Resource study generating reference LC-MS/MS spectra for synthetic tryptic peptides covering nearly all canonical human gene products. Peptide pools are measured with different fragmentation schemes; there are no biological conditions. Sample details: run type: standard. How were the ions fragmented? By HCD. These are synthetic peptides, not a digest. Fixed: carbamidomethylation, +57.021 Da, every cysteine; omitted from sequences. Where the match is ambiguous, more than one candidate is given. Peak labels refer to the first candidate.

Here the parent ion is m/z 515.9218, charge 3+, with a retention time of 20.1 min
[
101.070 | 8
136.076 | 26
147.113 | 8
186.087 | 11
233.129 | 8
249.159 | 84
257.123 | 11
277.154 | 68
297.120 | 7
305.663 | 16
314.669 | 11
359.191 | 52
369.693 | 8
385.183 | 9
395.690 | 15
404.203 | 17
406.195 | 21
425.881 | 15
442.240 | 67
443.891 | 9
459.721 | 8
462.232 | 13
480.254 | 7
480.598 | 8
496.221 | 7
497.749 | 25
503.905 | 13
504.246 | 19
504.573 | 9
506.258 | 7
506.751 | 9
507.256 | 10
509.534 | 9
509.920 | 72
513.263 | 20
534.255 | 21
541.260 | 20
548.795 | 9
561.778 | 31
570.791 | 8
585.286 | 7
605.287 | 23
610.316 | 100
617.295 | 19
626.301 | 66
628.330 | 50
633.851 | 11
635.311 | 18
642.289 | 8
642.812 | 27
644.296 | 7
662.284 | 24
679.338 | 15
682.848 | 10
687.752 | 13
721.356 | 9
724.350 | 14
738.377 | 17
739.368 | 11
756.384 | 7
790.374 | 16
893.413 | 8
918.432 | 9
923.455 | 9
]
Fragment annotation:
147.113  y1
359.191  y3
628.330  y6
314.669  y6(2+)
756.384  y7
506.751  y10(2+)
570.791  y12(2+)
635.311  y13(2+)
277.154  b2
406.195  b3
534.255  b5
605.287  b6
790.374  b8
918.432  b9
513.263  y5-H2O
610.316  y6-H2O
305.663  y6-H2O(2+)
738.377  y7-H2O
739.368  y7-NH3
369.693  y7-H2O(2+)
923.455  y9-H2O
462.232  y9-H2O(2+)
497.749  y10-H2O(2+)
561.778  y12-H2O(2+)
626.301  y13-H2O(2+)
682.848  y14-H2O(2+)
644.296  b7-H2O
249.159  a2
506.258  a5
509.920  parent-H2O(3+)
186.087  GQ internal
257.123  QQ internal
385.183  AGQQ internal
101.070  Q immonium
136.076  Y immonium
507.256  y10(2+) iso1
Candidate: YLEGAAGQQPTAPDK [99%]
Theoretical neutral mass: 1544.7471 Da
Precursor error: -2.3 ppm
Matched intensity: 69%
Measured neutral mass: 1544.744 Da